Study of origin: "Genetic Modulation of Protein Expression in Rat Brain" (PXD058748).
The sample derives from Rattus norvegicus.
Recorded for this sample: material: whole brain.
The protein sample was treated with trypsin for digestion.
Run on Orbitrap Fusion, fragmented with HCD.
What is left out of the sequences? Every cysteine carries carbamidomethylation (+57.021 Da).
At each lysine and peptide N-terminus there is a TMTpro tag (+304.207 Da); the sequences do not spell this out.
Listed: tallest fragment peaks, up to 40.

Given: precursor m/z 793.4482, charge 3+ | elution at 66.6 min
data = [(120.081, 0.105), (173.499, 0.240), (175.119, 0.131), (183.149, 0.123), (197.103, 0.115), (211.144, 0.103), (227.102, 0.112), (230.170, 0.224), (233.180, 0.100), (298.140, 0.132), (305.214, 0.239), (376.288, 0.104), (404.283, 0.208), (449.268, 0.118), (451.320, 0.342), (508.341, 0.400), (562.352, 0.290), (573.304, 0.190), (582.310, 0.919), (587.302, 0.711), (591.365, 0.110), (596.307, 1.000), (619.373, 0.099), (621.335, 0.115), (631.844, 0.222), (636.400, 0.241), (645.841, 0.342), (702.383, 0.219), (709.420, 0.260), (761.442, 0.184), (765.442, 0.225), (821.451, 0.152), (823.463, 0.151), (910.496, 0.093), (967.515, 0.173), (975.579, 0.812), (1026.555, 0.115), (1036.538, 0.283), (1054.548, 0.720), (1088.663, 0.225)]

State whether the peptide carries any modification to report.
No reportable modification.

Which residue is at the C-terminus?
K (lysine).

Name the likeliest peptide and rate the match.
GSIFNSGSHVLPLEQGK - 0.99

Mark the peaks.
120.081 Imm-F
183.149 int LP-CO
211.144 int LP
305.214 tag ion
449.268 b2+
451.320 y1+
508.341 y2+
562.352 b3+
587.302 b9-H2O++
596.307 b9++
619.373 y3-NH3+
636.400 y3+
645.841 b10++
702.383 b11++
709.420 b4+
765.442 y4+
823.463 b5+
910.496 b6+
967.515 b7+
975.579 y6+
1026.555 a8+
1036.538 b8-H2O+
1054.548 b8+
1088.663 y7+

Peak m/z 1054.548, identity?
m/z 1054.548, ion b8+, the first 8 residues (GSIFNSGS), charge 1+.